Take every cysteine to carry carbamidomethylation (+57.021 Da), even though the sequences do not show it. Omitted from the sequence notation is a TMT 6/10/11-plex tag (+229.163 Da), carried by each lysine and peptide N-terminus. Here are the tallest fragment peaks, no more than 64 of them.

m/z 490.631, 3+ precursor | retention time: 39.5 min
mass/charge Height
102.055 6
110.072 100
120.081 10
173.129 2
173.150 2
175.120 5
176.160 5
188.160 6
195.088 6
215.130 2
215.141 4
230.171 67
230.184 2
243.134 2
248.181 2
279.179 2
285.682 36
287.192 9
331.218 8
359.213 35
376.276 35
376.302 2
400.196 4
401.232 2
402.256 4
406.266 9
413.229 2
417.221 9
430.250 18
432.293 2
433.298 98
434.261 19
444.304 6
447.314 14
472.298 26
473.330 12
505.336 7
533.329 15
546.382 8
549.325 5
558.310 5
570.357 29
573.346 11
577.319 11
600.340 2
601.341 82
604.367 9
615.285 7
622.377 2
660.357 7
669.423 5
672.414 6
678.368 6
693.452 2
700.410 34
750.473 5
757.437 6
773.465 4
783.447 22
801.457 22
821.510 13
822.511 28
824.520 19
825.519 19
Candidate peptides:
* EIEVTVHGK	secure, 99%
Molecular formula: C60[13C]8H114N14[15N]2O19; Monoisotopic mass: 1468.8655 Da; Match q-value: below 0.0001; Neutral mass: 1468.871 Da; Stretches of unproven order: none
Fragment annotation:
y1 +K 376.276
y2 +G 433.298
y3 +H 570.357
y3^2+ 285.682
y4 +V 669.423
b1 +E 359.213
b2 +I 472.298
b3 +E 601.341
b4 +V 700.410
b5 +T 801.457
b5-H2O 783.447
a1 331.218
a2 444.304
a3 573.346
a4 672.414
a5 773.465
HG internal 195.088
IE-CO internal 215.141
IE internal 243.134
immonium E 102.055
immonium H 110.072
intact tag 230.171

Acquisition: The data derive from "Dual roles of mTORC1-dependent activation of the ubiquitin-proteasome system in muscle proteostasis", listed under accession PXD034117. The biological material was derived from Mus musculus. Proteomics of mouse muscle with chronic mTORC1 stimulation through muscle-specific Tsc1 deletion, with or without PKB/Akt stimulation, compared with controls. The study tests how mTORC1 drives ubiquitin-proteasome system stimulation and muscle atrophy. Enzymatic digestion was performed using trypsin. Spectra were acquired on Q Exactive HF.